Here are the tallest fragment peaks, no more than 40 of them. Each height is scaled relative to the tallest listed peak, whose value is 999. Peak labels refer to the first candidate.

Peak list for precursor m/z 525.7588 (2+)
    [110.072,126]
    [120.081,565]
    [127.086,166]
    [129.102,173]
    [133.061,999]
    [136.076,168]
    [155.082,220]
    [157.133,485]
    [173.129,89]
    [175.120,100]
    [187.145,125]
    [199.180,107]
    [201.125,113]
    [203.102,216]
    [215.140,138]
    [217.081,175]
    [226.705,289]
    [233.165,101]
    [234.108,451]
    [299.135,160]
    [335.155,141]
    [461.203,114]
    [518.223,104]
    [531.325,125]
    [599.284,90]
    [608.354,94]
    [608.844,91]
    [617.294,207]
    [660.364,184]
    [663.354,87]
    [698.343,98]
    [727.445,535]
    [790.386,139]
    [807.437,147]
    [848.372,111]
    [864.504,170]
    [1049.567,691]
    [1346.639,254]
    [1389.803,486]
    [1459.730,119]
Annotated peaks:
ion	m/z
y_1	133.061
y_2	234.108
y_3	335.155
b_2	155.082
b_5	518.223
b_6	617.294
y_2-NH3	217.081
b_6-H2O	599.284
a_2	127.086
internal PFTD	461.203
F immonium	120.081
Best candidate: GPFTDVVTTN, probability 99%
Modified residues: none
Molecular formula: C46H71N11O17
Precursor mass error: +0.1 ppm
Backbone bonds with an ion: 6 of 9
Precursor neutral mass: 1049.503 Da
Specificity: one end was not made by the enzyme
Residues the ladder does not order: G1-P2, F3-D5

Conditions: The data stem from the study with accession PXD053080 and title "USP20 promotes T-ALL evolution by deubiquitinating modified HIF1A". Derived from Homo sapiens. Recorded for this sample: material: cell lysate immunoprecipitate; genotype: USP20-Flag overexpression; treatment: anti-Flag (USP20-Flag) pull-down. The digest was prepared with trypsin. Acquired on Orbitrap Exploris 480. Fragment peaks have been charge-reduced to 1+ wherever their charge could be determined.